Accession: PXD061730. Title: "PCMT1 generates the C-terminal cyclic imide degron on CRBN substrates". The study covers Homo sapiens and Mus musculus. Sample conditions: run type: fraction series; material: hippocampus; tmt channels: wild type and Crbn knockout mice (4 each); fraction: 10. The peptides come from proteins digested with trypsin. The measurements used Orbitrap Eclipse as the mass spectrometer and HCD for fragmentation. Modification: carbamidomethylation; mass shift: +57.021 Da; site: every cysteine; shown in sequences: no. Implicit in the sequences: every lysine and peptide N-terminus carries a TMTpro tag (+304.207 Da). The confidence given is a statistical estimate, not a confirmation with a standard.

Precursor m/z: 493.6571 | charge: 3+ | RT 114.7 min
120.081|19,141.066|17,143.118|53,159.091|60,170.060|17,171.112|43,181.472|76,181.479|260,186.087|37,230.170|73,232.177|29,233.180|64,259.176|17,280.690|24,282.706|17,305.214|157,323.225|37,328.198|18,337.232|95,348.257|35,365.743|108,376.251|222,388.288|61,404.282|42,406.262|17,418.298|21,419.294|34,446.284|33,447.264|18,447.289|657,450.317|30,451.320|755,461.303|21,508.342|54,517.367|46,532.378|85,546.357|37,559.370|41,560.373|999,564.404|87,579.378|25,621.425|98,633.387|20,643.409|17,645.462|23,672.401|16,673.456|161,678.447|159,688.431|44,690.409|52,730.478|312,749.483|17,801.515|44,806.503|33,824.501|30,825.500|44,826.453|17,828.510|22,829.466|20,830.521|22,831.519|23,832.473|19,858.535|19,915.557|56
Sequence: AALLGAGGLK, probability 0.99
Modified residues: only the fixed ones; Chemical formula: C55[13C]14H121N13[15N]4O17; Calculated mass: 1477.9477 Da; Precursor mass error: +1.2 ppm; Intensity explained: 71%; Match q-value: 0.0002; Stretches of unproven order: none
Fragment annotation:
120.081|19 unknown,141.066|17 unknown,143.118|53 internal-LG-CO,159.091|60 unknown,170.060|17 unknown,171.112|43 internal-LG,181.472|76 unknown,181.479|260 unknown,186.087|37 internal-GAG,230.170|73 unknown,232.177|29 unknown,233.180|64 unknown,259.176|17 unknown,280.690|24 unknown,282.706|17 y2(2+),305.214|157 tag ion,323.225|37 unknown,328.198|18 unknown,337.232|95 unknown,348.257|35 a1,365.743|108 unknown,376.251|222 b1,388.288|61 unknown,404.282|42 unknown,406.262|17 unknown,418.298|21 unknown,419.294|34 a2,446.284|33 unknown,447.264|18 unknown,447.289|657 b2,450.317|30 unknown,451.320|755 y1,461.303|21 unknown,508.342|54 unknown,517.367|46 unknown,532.378|85 a3,546.357|37 unknown,559.370|41 unknown,560.373|999 b3,564.404|87 y2,579.378|25 unknown,621.425|98 y3,633.387|20 unknown,643.409|17 unknown,645.462|23 a4,672.401|16 unknown,673.456|161 b4,678.447|159 y4,688.431|44 unknown,690.409|52 unknown,730.478|312 b5,749.483|17 y5,801.515|44 b6,806.503|33 y6,824.501|30 unknown,825.500|44 unknown,826.453|17 unknown,828.510|22 unknown,829.466|20 unknown,830.521|22 unknown,831.519|23 unknown,832.473|19 unknown,858.535|19 b7,915.557|56 b8